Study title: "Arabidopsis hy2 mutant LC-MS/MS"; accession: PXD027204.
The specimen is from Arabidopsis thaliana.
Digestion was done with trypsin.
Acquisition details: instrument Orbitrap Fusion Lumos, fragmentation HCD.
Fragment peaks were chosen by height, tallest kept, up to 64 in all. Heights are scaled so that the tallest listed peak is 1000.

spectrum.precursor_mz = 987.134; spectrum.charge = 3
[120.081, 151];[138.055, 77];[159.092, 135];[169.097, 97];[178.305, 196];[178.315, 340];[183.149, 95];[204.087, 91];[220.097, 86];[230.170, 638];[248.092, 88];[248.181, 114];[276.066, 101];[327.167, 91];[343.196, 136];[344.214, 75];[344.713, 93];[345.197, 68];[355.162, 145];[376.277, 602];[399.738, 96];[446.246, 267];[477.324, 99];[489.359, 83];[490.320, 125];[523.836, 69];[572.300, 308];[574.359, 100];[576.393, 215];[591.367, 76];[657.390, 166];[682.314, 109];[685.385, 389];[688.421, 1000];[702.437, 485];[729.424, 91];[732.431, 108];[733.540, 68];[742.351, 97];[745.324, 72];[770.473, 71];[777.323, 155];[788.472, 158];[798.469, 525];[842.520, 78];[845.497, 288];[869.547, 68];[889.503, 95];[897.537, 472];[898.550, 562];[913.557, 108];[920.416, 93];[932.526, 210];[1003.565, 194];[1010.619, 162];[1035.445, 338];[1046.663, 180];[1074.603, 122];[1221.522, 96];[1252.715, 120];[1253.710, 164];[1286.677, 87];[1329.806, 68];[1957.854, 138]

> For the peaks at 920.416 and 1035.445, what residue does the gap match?
The gap equals 115.029 and corresponds to aspartate (D), which has a residue mass of 115.027.

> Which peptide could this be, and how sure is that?
(+229.16)-TN(+0.98)GGSSGEDWM(+15.99)NAFNAAASGPDSLK(+229.16)
Chance of being right: 95%

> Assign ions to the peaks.
m/z 120.081: immonium F
m/z 159.092: immonium W
m/z 230.170: cleaved tag
m/z 376.277: y1
m/z 446.246: b2
m/z 489.359: y2
m/z 576.393: y3
m/z 788.472: y5
m/z 845.497: y6
m/z 920.416: b8
m/z 932.526: y7
m/z 1003.565: y8
m/z 1035.445: b9
m/z 1074.603: y9
m/z 1221.522: b10

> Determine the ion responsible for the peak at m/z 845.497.
m/z 845.497 corresponds to y6, i.e. the last 6 residues (GPDSLK), charge 1+.